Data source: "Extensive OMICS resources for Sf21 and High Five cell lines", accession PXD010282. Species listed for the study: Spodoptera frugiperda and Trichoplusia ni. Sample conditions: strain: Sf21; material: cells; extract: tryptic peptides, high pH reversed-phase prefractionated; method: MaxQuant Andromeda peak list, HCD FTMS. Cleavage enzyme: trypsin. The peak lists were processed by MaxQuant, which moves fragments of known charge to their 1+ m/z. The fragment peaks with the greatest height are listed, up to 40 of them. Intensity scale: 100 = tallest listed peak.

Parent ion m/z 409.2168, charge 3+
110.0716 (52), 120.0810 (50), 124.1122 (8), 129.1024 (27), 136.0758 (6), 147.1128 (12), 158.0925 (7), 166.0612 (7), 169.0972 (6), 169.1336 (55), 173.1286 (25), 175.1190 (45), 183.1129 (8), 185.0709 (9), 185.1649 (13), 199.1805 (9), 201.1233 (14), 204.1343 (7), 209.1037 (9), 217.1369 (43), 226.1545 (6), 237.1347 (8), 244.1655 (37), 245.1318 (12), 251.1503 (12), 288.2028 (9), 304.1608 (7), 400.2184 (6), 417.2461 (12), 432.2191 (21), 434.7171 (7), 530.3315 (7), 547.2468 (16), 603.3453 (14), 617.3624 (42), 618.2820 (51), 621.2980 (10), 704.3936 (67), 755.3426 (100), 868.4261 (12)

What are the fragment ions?
y1 +R 175.1190, y2 +E 304.1608, y3 +Q 432.2191, y4 +D 547.2468, y5 +A 618.2820, y6 +H 755.3426, y7 +L 868.4261, y7++ 434.7171, b2 +LM 245.1318, y1-NH3 158.0925, a2 217.1369, int HA 209.1037, int LH 251.1503, imm(H) 110.0716

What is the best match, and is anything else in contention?
* LMLLHADQER (confidence 0.99)

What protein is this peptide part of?
Coatomer subunit beta (LOC118263235, A0A9R0CVX8, Spodoptera frugiperda), residues 195 to 204 (shared; other genes: 3).

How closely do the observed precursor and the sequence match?
The calculated value is m/z 409.2168, and the resulting error is +0.1 ppm.

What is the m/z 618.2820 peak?
m/z 618.2820 represents y5, namely the last 5 residues (ADQER), charge 1+.